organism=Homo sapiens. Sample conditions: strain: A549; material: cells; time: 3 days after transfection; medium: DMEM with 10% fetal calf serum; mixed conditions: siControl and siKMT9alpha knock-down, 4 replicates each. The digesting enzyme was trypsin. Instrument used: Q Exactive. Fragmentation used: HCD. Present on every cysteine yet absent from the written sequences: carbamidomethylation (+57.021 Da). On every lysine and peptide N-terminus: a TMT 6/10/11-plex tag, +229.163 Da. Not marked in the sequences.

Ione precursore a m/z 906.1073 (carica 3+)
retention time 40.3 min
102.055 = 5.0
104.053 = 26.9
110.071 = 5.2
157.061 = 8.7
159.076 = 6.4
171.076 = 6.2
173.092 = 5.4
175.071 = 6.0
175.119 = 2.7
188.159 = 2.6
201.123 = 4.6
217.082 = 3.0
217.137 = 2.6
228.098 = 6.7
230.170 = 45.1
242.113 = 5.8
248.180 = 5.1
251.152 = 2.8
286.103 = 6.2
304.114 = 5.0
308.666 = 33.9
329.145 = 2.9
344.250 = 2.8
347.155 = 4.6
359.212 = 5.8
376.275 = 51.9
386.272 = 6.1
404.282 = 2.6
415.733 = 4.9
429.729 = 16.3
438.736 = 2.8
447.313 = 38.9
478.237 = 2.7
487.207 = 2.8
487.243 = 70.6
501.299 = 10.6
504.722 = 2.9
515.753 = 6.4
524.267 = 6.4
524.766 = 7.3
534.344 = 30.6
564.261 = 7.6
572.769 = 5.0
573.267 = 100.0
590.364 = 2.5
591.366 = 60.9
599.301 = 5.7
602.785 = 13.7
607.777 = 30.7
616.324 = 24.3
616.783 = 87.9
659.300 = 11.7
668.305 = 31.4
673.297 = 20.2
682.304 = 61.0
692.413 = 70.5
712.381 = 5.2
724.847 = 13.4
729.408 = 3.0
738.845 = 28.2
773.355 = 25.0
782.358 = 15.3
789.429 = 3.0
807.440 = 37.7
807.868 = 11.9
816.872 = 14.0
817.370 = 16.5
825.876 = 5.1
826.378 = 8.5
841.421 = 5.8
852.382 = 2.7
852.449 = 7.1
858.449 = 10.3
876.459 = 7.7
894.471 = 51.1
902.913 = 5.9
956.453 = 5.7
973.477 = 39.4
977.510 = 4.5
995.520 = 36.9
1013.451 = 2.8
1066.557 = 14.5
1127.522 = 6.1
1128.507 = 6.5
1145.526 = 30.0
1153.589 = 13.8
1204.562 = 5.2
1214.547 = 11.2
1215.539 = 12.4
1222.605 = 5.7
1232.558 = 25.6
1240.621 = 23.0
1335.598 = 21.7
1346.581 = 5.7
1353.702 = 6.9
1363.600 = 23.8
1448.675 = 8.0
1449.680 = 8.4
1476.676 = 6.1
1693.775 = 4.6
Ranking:
1. RDDIEDGDSMISSATSDTGSAK: 99%
Calculated mass: 2715.2911 Da | Explained intensity: 88% | Bond coverage: 21 of 21 | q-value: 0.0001 | Taxon: Homo sapiens | Neutral mass: 2715.300 Da | Residues the ladder does not order: none
Labelled peaks: 376.275: y1 | 447.313: y2 | 534.344: y3 | 591.366: y4 | 692.413: y5 | 807.440: y6 | 894.471: y7 | 995.520: y8 | 1066.557: y9 | 1153.589: y10 | 1240.621: y11 | 1353.702: y12 | 386.272: b1 | 501.299: b2 | 251.152: b2^2 | 616.324: b3 | 308.666: b3^2 | 729.408: b4 | 858.449: b5 | 429.729: b5^2 | 973.477: b6 | 487.243: b6^2 | 515.753: b7^2 | 1145.526: b8 | 573.267: b8^2 | 1232.558: b9 | 616.783: b9^2 | 1363.600: b10 | 682.304: b10^2 | 1476.676: b11 | 738.845: b11^2 | 782.358: b12^2 | 825.876: b13^2 | 789.429: y6-18 | 876.459: y7-18 | 438.736: y7-18^2 | 977.510: y8-18 | 1222.605: y11-18 | 599.301: b3-17 | 712.381: b4-17 | 841.421: b5-17 | 956.453: b6-17 | 478.237: b6-18^2 | 1127.522: b8-18 | 1128.507: b8-17 | 564.261: b8-18^2 | 1214.547: b9-18 | 1215.539: b9-17 | 607.777: b9-18^2 | 1346.581: b10-17 | 673.297: b10-18^2 | 773.355: b12-18^2 | 816.872: b13-18^2 | 817.370: b13-17^2 | 852.382: b14-18^2 | 902.913: b15-18^2 | 1204.562: a9 | 1335.598: a10 | 157.061: internal SS-18 | 159.076: internal SA | 173.092: internal AT | 175.071: internal SS | 201.123: internal IS | 217.082: internal DT | 286.103: internal TSD-18 | 304.114: internal TSD | 347.155: internal SSAT | 102.055: immonium E | 104.053: immonium M | 230.170: cleaved tag | 826.378: b13^2 iso1